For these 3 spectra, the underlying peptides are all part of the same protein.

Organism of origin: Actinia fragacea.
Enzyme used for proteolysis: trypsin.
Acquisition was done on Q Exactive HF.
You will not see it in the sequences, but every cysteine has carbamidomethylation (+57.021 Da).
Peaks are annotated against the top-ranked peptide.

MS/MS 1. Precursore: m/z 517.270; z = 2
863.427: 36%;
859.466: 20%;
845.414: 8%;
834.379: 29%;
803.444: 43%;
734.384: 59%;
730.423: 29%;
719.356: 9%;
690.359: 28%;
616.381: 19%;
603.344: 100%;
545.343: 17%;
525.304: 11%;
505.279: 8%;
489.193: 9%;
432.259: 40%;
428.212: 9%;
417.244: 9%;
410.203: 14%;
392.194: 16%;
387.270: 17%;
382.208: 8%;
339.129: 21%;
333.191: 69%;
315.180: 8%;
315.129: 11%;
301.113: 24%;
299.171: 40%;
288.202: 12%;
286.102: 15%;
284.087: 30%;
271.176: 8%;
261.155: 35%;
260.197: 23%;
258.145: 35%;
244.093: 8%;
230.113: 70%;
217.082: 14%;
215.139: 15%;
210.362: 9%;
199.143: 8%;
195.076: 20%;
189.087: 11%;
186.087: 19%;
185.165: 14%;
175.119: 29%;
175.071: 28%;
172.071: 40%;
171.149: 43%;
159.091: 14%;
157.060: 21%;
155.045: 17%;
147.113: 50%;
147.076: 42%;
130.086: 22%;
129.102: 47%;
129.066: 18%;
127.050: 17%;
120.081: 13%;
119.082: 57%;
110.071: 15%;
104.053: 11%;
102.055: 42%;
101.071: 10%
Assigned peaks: y1 +K 147.113, y2 +W 333.191, y3 +V 432.259, y4 +I 545.343, y5 +A 616.381, y6 +N 730.423, y7 +E 859.466, b2 +SS 175.071, b5 +ENA 489.193, y1-H2O 129.102, y1-NH3 130.086, y2-H2O 315.180, b2-H2O 157.060, b3-H2O 286.102, a2 147.076, int(NAI) 299.171, int(ENA) 315.129, int(ENAI) 428.212, Imm-E 102.055, Imm-W 159.091
Candidate sequences: {"SSENAIVWK": "99%"}
Further peaks fit a co-eluting peptide: TQLGQLMNK/2 at m/z 516.78, with b2 230.113, y2 261.155, y3 392.194, y4 505.279, y6 690.359, y7 803.444

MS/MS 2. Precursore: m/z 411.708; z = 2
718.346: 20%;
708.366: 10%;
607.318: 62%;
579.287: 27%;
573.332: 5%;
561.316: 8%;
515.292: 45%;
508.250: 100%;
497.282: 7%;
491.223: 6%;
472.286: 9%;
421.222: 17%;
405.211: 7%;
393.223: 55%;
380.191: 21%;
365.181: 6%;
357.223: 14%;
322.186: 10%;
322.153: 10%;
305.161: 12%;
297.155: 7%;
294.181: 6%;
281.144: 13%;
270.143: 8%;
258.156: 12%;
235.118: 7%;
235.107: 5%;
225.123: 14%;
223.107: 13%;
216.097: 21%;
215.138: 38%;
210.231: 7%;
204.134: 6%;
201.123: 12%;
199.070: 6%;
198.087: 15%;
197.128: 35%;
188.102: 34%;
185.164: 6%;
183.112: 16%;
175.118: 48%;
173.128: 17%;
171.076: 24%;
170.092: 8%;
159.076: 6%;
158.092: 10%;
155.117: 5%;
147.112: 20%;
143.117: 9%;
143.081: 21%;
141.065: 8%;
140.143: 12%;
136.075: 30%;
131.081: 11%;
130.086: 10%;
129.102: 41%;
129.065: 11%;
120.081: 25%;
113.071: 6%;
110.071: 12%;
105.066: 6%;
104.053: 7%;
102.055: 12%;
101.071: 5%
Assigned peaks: y1 +R 175.118, y2 +F 322.186, y3 +A 393.223, y4 +D 508.250, y5 +V 607.318, y6 +T 708.366, b2 +NT 216.097, y1-NH3 158.092, y2-NH3 305.161, y4-NH3 491.223, b2-H2O 198.087, b2-NH3 199.070, b3-H2O 297.155, a2 188.102, Imm-F 120.081
Candidate sequences: {"NTVDAFR": "99%"}

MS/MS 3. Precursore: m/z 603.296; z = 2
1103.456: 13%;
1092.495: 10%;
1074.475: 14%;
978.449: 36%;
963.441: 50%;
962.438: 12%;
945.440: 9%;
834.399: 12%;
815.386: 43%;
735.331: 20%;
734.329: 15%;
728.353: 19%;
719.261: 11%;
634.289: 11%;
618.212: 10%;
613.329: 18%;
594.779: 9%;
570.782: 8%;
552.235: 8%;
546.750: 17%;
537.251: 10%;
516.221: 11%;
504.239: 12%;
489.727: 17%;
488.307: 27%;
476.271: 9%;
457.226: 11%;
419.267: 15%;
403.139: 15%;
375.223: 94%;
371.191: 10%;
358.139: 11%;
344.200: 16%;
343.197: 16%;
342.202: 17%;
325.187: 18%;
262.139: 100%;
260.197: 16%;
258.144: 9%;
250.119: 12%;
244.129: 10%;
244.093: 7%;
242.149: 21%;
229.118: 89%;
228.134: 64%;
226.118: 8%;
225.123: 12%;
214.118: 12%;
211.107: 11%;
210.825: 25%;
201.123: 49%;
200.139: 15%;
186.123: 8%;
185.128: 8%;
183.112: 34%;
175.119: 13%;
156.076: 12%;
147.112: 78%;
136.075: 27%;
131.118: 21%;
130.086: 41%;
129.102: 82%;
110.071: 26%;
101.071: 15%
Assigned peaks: y1 +K 147.112, y2 +I 260.197, y4 +DT 476.271, y5 +H 613.329, y6 +D 728.353, y7 +S 815.386, y8 +Y 978.449, y8++ 489.727, y9 +N 1092.495, y9++ 546.750, b2 +LN 228.134, y1-H2O 129.102, y1-NH3 130.086, y9-H2O 1074.475, b2-NH3 211.107, a2 200.139, p-NH3++ 594.779, Imm-H 110.071, Imm-Y 136.075
Candidate sequences: {"LNYSDHDTIK": "99%"}

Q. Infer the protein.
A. AP-2 complex subunit mu-like (LOC116293887, A0A6P8HQ71, Actinia tenebrosa).

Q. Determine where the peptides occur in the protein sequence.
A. NTVDAFR (27-33), SSENAIVWK (354-362), LNYSDHDTIK (419-428).

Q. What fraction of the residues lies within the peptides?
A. The peptides cover 26 of the 443 residues, i.e. 6%.